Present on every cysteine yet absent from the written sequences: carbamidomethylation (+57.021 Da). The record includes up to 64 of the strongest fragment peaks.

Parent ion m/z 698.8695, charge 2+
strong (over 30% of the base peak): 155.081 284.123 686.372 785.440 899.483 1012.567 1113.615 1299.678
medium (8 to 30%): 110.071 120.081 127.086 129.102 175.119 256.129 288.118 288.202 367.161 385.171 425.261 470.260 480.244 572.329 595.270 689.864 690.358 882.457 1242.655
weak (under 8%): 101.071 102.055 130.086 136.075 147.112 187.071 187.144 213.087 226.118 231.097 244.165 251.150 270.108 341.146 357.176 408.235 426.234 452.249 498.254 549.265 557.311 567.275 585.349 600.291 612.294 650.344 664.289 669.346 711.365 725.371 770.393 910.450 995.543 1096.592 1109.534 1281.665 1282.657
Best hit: PGETLNVNFHLR, 99%
Modifications: none | Formula: C62H97N19O18 | Matched intensity: 89% | Backbone bonds with an ion: 11 of 11 | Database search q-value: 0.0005 | From protein: Complement C3 (C3, Q2UVX4) | Position in protein: 465-476 | Protein's organism: Bos taurus | Precursor neutral mass: 1395.724 Da
Assignments: {"y1+": 175.119, "y2+": 288.202, "y3+": 425.261, "y4+": 572.329, "y5+": 686.372, "y6+": 785.440, "y7+": 899.483, "y8+": 1012.567, "y9+": 1113.615, "y9++": 557.311, "y10+": 1242.655, "y11+": 1299.678, "y11++": 650.344, "b2+": 155.081, "b3+": 284.123, "b4+": 385.171, "b5+": 498.254, "b6+": 612.294, "b7+": 711.365, "b10+": 1109.534, "y3-NH3+": 408.235, "y5-NH3+": 669.346, "y7-NH3+": 882.457, "y8-NH3+": 995.543, "y9-NH3+": 1096.592, "y11-H2O+": 1281.665, "y11-NH3+": 1282.657, "b4-H2O+": 367.161, "b5-H2O+": 480.244, "b6-NH3+": 595.270, "a2+": 127.086, "a3+": 256.129, "a4+": 357.176, "a5+": 470.260, "precursor-H2O++": 689.864, "precursor-NH3++": 690.358, "GE internal": 187.071, "ET-H2O internal": 213.087, "ET internal": 231.097, "HL internal": 251.150, "GET-H2O internal": 270.108, "GET internal": 288.118, "E immonium": 102.055, "H immonium": 110.071, "F immonium": 120.081}

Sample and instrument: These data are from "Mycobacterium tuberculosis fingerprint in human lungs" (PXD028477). Organisms in this study: Homo sapiens and Mycobacterium tuberculosis H37Rv. Sample conditions: material: exhaled breath condensate; extract: total protein, trypsin digest. The protein sample was treated with trypsin for digestion. Run on Q Exactive HF-X.